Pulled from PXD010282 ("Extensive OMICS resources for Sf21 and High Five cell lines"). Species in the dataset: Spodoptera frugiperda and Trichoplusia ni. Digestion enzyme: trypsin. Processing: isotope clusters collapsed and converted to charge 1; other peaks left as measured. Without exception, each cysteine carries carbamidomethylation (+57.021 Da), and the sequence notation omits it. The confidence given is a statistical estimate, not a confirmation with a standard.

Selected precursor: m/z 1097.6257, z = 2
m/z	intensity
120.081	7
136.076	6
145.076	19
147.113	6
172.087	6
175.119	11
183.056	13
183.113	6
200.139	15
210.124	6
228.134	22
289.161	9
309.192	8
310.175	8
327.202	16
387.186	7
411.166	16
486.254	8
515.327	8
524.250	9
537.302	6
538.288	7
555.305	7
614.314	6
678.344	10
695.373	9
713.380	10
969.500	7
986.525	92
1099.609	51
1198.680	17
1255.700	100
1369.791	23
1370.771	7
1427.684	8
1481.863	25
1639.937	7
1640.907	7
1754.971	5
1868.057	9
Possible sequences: {"QVVLDSAILGVLPASSELLGGR": "99%"}
PTMs: none; Monoisotopic mass: 2193.2369 Da; Precursor error: -0.0 ppm; Backbone bonds with an ion: 12 of 21; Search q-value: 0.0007; Protein match: Zinc finger CCCH domain-containing protein 11B isoform X2 (LOC118270952, A0A9R0EL96); Protein's organism: Spodoptera frugiperda; Observed mass: 2193.237 Da
Peaks accounted for: y1 (175.119) | a2 (200.139) | b2-H2O (210.124) | b2 (228.134) | y3 (289.161) | b3-H2O (309.192) | b3-NH3 (310.175) | b3 (327.202) | internal-LDSA (387.186) | y5 (515.327) | b5-H2O (537.302) | b5-NH3 (538.288) | b5 (555.305) | b7-H2O (695.373) | b7 (713.380) | y10-NH3 (969.500) | y10 (986.525) | y11 (1099.609) | y12 (1198.680) | y13 (1255.700) | y15 (1481.863) | y17 (1639.937) | y18 (1754.971) | y19 (1868.057)